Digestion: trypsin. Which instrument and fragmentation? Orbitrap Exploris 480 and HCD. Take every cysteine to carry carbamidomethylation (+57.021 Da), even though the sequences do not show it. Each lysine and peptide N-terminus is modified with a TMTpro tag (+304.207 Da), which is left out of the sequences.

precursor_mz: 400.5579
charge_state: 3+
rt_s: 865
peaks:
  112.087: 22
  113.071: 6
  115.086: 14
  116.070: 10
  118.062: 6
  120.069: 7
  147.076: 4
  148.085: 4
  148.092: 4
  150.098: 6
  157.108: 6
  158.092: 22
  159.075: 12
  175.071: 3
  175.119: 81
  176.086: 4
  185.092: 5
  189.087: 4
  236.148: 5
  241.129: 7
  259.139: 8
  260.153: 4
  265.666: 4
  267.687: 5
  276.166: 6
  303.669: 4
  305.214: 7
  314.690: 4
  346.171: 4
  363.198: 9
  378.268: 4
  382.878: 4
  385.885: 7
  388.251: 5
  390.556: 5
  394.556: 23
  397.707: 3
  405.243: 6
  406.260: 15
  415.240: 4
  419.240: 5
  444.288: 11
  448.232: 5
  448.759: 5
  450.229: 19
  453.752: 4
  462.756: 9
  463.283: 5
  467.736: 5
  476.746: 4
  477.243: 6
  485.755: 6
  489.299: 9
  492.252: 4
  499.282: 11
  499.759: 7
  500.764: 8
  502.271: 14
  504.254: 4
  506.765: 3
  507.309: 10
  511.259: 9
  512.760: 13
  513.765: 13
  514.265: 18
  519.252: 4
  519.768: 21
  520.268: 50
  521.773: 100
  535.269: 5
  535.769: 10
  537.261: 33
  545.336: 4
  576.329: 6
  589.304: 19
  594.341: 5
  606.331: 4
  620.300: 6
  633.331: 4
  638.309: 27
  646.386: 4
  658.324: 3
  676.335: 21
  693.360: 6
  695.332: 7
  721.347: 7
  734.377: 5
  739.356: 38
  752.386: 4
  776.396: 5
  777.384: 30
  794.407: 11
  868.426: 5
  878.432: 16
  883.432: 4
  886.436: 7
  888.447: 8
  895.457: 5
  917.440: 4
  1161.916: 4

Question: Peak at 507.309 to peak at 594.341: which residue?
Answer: The distance between the peaks is 87.032, which fits the residue mass of serine (S), 87.032.

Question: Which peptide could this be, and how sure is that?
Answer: TTSSSTRR, probability 95%

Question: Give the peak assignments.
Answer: Imm-R-NH3 112.087, y1-H2O 157.108, y1-NH3 158.092, y1 175.119, y4^2+ 260.153, y5^2+ 303.669, cleaved tag 305.214, a1 378.268, p-H2O^3+ 394.556, y7^2+ 397.707, b1 406.260, y3-NH3 415.240, b2-H2O 489.299, y4-NH3 502.271, b2 507.309, b3-H2O 576.329, y5-NH3 589.304, b3 594.341, y5 606.331, y6-NH3 676.335, y6 693.360, y7-H2O 776.396, y7-NH3 777.384, y7 794.407

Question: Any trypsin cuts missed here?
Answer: 1 missed, following R7.

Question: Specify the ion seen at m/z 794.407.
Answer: What appears at m/z 794.407 is y7, namely the last 7 residues (TSSSTRR), charge 1+.